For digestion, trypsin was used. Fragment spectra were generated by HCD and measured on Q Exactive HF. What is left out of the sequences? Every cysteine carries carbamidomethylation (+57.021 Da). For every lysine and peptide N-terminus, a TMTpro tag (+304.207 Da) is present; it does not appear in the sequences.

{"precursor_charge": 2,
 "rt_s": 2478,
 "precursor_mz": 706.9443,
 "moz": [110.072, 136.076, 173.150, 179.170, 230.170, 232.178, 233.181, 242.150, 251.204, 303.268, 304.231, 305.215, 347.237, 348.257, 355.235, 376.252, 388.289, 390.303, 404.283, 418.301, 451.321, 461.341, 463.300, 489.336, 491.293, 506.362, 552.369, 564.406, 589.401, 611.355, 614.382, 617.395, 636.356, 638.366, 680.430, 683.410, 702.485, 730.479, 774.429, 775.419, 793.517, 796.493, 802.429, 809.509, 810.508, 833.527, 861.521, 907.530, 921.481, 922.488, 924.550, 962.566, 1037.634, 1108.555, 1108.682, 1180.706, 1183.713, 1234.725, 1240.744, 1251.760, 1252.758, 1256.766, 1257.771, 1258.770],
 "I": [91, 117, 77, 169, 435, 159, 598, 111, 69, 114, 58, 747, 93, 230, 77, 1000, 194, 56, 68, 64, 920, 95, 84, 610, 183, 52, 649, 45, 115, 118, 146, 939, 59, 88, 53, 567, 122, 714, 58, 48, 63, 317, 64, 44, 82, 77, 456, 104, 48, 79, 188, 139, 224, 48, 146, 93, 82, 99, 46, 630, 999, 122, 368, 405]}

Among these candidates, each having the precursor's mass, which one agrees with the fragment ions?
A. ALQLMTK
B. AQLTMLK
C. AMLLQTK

Choice A (ALQLMTK). Matching the b and y ions to the spectrum gives 12 for A, 7 for B and 8 for C.

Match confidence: 99%
Assigned peaks: 242.150 (internal-LQ) | 305.215 (intact tag) | 348.257 (a(1)) | 355.235 (internal-LQL) | 376.252 (b(1)) | 451.321 (y(1)) | 461.341 (a(2)) | 489.336 (b(2)) | 552.369 (y(2)) | 589.401 (a(3)) | 617.395 (b(3)) | 683.410 (y(3)) | 702.485 (a(4)) | 730.479 (b(4)) | 796.493 (y(4)) | 833.527 (a(5)) | 861.521 (b(5)) | 907.530 (y(5)-NH3) | 924.550 (y(5)) | 962.566 (b(6)) | 1037.634 (y(6))